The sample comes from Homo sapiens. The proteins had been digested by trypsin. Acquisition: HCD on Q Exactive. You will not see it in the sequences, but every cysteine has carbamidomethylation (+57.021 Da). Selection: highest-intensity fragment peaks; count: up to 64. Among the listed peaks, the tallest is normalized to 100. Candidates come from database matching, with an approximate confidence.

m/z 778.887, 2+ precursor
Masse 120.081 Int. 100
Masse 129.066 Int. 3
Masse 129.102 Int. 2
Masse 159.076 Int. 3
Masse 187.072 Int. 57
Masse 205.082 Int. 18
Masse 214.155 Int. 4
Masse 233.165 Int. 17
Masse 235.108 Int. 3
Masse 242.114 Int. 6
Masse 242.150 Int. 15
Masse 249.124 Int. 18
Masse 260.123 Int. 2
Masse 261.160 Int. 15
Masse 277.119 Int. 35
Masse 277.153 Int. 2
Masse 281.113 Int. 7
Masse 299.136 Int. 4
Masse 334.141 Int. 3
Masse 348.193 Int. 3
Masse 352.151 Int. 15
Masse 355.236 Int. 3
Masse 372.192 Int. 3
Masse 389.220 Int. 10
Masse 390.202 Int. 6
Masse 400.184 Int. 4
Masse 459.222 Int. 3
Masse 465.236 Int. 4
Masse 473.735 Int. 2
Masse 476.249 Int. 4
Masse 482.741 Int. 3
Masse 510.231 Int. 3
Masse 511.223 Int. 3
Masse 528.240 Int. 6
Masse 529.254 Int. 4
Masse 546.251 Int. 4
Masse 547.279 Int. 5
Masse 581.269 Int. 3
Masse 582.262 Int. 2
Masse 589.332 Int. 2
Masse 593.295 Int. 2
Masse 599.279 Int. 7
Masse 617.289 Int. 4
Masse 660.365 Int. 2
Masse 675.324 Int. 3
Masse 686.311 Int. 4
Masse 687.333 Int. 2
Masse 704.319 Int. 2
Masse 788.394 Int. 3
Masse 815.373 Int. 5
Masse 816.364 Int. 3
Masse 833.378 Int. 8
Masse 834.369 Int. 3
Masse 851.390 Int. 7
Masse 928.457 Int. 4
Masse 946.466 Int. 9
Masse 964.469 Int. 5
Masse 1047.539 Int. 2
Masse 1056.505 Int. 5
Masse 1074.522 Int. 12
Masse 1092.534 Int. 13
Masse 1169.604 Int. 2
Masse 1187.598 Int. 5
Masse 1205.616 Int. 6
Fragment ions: 120.08 [imm. F]; 159.08 [b2]; 187.07 [y2-H2O]; 205.08 [y2]; 214.16 [int LQ-CO]; 233.17 [int FL-CO]; 235.11 [int SF]; 242.11 [b3-H2O]; 242.15 [int LQ]; 249.12 [int FE-CO]; 260.12 [b3]; 261.16 [int FL]; 277.12 [int FE]; 299.14 [b4-H2O]; 334.14 [y3-H2O]; 348.19 [int SFL]; 352.15 [y3]; 355.24 [int LQL]; 372.19 [int LFE-H2O]; 389.22 [int FLQ]; 390.20 [int LFE]; 400.18 [b5-H2O]; 465.24 [y4]; 476.25 [int SFLQ]; 528.24 [b6-H2O]; 546.25 [b6]; 593.30 [y5]; 599.28 [b7-H2O]; 617.29 [b7]; 686.31 [b8-H2O]; 704.32 [b8]; 833.38 [b9-H2O]; 834.37 [b9-NH3]; 851.39 [b9]; 946.47 [b10-H2O]; 964.47 [b10]; 1074.52 [b11-H2O]; 1092.53 [b11]; 1187.60 [b12-H2O]; 1205.62 [b12]
Putative IDs: {"GTTGTQASFLQLFEG": "high, 99%"}
Explained intensity: 86% | Protein: Adenylosuccinate lyase (ADSL, P30566) | Position in protein: 200-214 | Organism: Homo sapiens | Observed mass: 1555.759 Da | Order not fixed by the main ion series: G1-T2, G4-Q6, E14-G15